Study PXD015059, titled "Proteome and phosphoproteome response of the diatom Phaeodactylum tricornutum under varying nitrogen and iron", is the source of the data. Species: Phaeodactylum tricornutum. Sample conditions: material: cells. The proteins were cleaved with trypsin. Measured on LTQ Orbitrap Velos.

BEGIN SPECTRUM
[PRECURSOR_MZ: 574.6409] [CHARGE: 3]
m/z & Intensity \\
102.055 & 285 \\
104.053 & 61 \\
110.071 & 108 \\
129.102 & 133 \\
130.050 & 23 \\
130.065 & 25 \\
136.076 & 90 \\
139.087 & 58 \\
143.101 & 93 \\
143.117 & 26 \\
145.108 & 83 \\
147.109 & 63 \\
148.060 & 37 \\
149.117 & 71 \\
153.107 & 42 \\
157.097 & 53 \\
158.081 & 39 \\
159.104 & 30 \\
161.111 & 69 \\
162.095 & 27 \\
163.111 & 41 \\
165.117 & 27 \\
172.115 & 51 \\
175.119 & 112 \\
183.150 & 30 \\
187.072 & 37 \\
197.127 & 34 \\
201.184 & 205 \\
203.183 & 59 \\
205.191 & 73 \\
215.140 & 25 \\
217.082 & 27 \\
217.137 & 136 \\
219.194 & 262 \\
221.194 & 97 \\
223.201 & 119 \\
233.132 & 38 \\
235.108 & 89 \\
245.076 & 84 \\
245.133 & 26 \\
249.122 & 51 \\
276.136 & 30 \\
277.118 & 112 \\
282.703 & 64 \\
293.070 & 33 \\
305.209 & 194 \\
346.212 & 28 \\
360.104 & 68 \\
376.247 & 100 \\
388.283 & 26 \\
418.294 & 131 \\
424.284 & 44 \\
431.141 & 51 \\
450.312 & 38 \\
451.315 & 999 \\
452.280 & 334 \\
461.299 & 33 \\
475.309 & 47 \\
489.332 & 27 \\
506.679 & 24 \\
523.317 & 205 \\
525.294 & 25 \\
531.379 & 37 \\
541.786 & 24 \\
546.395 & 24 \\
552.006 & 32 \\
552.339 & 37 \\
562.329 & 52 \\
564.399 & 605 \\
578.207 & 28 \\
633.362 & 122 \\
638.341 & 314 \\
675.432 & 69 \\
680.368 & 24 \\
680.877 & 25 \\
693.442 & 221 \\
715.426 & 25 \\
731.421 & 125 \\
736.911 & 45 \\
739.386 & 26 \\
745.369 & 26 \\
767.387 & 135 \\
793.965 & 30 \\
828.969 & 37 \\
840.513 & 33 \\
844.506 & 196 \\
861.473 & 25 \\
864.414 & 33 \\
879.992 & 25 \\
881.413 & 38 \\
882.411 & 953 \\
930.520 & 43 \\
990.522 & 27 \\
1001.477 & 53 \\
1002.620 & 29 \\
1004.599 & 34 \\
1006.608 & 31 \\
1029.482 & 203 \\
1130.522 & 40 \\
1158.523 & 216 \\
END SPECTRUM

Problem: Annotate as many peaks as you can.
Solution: 451.32 [y1], 882.41 [b5], 564.40 [y2], 452.28 [b1], 638.34 [b3], 102.06 [imm(E)], 693.44 [y3], 1158.52 [b7], 523.32 [b2], 1029.48 [b6], 305.21 [intact tag], 767.39 [b4], 277.12 [internal-FE], 245.08 [internal-DE], 675.43 [y3-H2O], 360.10 [internal-DEN[Deamidated]], 282.70 [y2++], 249.12 [internal-FE-CO], 431.14 [internal-ADEN[Deamidated]], 424.28 [a1], 1130.52 [a7], 187.07 [internal-AD], 840.51 [y4], 864.41 [b5-H2O], 217.08 [internal-DE-CO], 739.39 [a4]

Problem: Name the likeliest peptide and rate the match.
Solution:
1) [iTRAQ8plex]-FADEN[Deamidated]FELK[iTRAQ8plex]: almost certain